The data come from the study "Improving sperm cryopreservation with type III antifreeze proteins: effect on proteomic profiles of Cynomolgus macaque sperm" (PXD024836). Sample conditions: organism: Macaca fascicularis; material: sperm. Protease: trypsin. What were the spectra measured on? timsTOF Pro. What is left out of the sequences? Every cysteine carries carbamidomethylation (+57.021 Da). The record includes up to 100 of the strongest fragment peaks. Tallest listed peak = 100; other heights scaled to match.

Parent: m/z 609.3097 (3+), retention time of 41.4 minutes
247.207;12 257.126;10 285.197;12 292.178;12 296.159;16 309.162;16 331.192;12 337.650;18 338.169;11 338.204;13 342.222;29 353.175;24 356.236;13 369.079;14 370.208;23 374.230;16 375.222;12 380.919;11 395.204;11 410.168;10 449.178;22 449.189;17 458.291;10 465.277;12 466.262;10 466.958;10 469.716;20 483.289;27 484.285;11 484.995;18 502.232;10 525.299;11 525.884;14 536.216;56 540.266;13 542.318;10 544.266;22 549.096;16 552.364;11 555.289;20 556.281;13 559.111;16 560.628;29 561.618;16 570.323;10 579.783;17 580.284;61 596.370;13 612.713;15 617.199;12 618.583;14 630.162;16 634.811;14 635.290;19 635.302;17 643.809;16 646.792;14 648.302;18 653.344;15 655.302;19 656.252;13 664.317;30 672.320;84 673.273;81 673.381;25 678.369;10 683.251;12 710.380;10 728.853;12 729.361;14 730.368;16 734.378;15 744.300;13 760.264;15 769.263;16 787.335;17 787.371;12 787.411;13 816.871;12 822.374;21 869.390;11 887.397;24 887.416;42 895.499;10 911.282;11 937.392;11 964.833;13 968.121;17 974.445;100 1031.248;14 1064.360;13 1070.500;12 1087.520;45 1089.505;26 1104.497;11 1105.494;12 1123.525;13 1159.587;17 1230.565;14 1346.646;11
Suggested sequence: GAQLLGQALSTLHSCNR (confidence 0.99)
Modified residues: only the fixed ones
Formula: C75H128N26O25S
Monoisotopic mass: 1824.9265 Da
Share of listed intensity explained: 36%
Order not fixed by the main ion series: G1-Q3, T11-L12, C15-R17
Marked peaks:
* 449.189 = y3
* 536.216 = y4
* 673.273 = y5
* 887.416 = y7
* 974.445 = y8
* 1087.520 = y9
* 544.266 = y9++
* 579.783 = y10++
* 643.809 = y11++
* 672.320 = y12++
* 728.853 = y13++
* 257.126 = b3
* 370.208 = b4
* 483.289 = b5
* 656.252 = y5-NH3
* 869.390 = y7-H2O
* 1070.500 = y9-NH3
* 634.811 = y11-H2O++
* 635.302 = y11-NH3++
* 353.175 = b4-NH3
* 465.277 = b5-H2O
* 466.262 = b5-NH3
* 729.361 = y13++ 13C